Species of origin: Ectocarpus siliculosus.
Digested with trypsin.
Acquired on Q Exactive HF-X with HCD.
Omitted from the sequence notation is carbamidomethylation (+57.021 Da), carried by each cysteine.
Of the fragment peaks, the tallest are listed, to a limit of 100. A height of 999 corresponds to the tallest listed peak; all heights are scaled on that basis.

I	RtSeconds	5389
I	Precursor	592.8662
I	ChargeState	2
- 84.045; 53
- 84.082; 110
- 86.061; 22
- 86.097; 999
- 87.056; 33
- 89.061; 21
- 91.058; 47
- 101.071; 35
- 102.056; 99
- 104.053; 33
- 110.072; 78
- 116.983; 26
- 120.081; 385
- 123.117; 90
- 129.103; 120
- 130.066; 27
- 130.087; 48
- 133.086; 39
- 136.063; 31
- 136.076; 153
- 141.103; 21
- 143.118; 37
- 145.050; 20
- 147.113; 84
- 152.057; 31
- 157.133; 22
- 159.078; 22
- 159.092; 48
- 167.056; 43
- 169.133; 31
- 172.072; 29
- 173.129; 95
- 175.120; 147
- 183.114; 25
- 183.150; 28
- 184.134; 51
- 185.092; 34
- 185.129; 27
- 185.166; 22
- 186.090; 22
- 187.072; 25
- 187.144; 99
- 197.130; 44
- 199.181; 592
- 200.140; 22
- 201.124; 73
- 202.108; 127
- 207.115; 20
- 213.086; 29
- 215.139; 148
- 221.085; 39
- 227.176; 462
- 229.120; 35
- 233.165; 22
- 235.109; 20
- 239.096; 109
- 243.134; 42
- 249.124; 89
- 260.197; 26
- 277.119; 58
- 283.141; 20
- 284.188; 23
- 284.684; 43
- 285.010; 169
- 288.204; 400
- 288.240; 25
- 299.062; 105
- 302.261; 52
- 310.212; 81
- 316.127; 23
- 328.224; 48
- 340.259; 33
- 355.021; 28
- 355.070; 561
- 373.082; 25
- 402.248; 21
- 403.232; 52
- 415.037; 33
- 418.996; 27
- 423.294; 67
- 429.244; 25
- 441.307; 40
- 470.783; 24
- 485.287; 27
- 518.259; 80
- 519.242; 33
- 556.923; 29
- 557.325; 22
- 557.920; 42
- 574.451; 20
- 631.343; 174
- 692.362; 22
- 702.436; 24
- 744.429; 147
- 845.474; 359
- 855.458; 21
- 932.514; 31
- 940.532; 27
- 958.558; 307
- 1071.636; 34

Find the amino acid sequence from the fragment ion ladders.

Precursor (2+) at m/z 592.8662: neutral mass 1183.718 Da.

y series from the C-terminal end, starting value H2O + H+ (19.018):
y1 175.120: +156.102 = R
y2 288.204: +113.084 = L/I
y3 403.232: +115.028 = D
y4 518.259: +115.027 = D
y5 631.343: +113.084 = L/I
y6 744.429: +113.086 = L/I
y7 845.474: +101.045 = T
y8 958.558: +113.084 = L/I
y9 1071.636: +113.078 = L/I
Last y ion to whole peptide (MH+): 113.09 = L/I

From the N-terminus, the b series, with one proton (1.007) as its origin:
b2 227.176: +226.169 = possibly L/I + L/I
b3 340.259: +113.083 = L/I
b4 441.307: +101.048 = T

The match is the peptide LLLTLLDDIR. Its calculated mass is 1183.718 Da. The mass differences alone cannot distinguish L from I.

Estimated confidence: confident
Peaks accounted for: 86.097 Imm-L/I | 175.120 y1 | 187.144 internal LT-CO | 197.130 internal LT-H2O | 199.181 a2 | 201.124 internal LD-CO | 215.139 internal LT | 227.176 b2 | 229.120 internal LD | 288.204 y2 | 310.212 internal LLT-H2O | 328.224 internal LLT | 340.259 b3 | 403.232 y3 | 423.294 b4-H2O | 441.307 b4 | 470.783 y8-H2O^2 | 518.259 y4 | 631.343 y5 | 744.429 y6 | 845.474 y7 | 958.558 y8 | 1071.636 y9